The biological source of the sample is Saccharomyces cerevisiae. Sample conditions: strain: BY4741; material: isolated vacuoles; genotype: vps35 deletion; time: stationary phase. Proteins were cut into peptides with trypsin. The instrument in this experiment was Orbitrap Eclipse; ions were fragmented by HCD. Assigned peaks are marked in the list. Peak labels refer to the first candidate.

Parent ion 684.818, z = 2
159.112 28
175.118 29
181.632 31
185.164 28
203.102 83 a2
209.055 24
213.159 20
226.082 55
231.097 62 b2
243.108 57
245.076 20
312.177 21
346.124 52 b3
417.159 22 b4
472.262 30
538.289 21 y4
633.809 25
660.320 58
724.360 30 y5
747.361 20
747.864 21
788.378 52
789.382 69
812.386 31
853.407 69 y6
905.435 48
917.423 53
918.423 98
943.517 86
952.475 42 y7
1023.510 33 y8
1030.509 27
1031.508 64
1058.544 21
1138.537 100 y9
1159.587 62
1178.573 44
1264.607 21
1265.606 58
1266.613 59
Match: TEDAVEWDYLK
Est. probability: 0.99
Modifications: none
Elemental formula: C62H89N13O22
Bonds covered: 6 of 10
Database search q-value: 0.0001
Protein: Glucan 1,3-beta-glucosidase 2 (EXG2, P52911)
Protein positions: 457-467
Organism: Saccharomyces cerevisiae
Measured neutral mass: 1367.621 Da
Probable second peptide in the scan: NQSVEDLSFLEQGYQHR (3+, m/z 683.99): y1 175.12, b2 243.11, y2 312.18, y5 660.32, y6 788.38, y7 917.42, y8 1030.51, y10 1264.61